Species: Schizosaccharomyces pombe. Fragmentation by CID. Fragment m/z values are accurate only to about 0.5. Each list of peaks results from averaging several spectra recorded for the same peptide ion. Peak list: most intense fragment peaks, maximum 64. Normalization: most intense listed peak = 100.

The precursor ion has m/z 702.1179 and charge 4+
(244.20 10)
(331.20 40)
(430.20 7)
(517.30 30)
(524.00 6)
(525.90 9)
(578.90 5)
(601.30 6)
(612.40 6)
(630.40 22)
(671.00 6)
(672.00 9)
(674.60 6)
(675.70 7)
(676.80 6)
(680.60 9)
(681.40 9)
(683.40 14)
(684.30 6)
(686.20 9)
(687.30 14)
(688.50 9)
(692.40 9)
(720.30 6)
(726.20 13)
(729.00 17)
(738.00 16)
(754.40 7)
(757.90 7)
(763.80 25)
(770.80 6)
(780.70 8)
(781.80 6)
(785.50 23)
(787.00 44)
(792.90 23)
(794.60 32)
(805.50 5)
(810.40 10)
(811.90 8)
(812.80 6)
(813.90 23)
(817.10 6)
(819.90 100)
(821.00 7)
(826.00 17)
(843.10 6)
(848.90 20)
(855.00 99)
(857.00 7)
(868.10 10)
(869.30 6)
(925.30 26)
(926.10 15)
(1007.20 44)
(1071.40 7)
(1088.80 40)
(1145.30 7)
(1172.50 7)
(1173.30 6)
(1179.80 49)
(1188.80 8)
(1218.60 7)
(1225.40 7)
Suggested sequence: LFEAHHSLDPLLTIFDYYLSVSPK [99%]
Modified residues: none
Elemental formula: C134H197N29O37
Bonds covered: 12 of 23
Protein: Pentatricopeptide repeat-containing protein 8, mitochondrial (ppr8, O94615)
Organism: Schizosaccharomyces pombe
Stretches of unproven order: L1-D9, P10-L12, P23-K24
Marked peaks:
(244.20 10) [y2]
(331.20 40) [y3]
(430.20 7) [y4]
(517.30 30) [y5]
(524.00 6) [?]
(525.90 9) [b9++]
(578.90 5) [?]
(601.30 6) [?]
(612.40 6) [y6-H2O]
(630.40 22) [y6]
(671.00 6) [?]
(672.00 9) [b17+++]
(674.60 6) [?]
(675.70 7) [?]
(676.80 6) [?]
(680.60 9) [?]
(681.40 9) [?]
(683.40 14) [?]
(684.30 6) [?]
(686.20 9) [?]
(687.30 14) [b12++]
(688.50 9) [?]
(692.40 9) [?]
(720.30 6) [?]
(726.20 13) [b18+++]
(729.00 17) [b13-H2O++]
(738.00 16) [b13++]
(754.40 7) [?]
(757.90 7) [?]
(763.80 25) [b19+++]
(770.80 6) [?]
(780.70 8) [?]
(781.80 6) [?]
(785.50 23) [b14-H2O++]
(787.00 44) [?]
(792.90 23) [b20+++]
(794.60 32) [b14++]
(805.50 5) [?]
(810.40 10) [?]
(811.90 8) [?]
(812.80 6) [?]
(813.90 23) [?]
(817.10 6) [?]
(819.90 100) [?]
(821.00 7) [?]
(826.00 17) [b21+++]
(843.10 6) [?]
(848.90 20) [?]
(855.00 99) [b22+++]
(857.00 7) [?]
(868.10 10) [b15++]
(869.30 6) [?]
(925.30 26) [b16++]
(926.10 15) [?]
(1007.20 44) [b17++]
(1071.40 7) [y9]
(1088.80 40) [b18++]
(1145.30 7) [b19++]
(1172.50 7) [?]
(1173.30 6) [?]
(1179.80 49) [b20-H2O++]
(1188.80 8) [b20++]
(1218.60 7) [y10]
(1225.40 7) [?]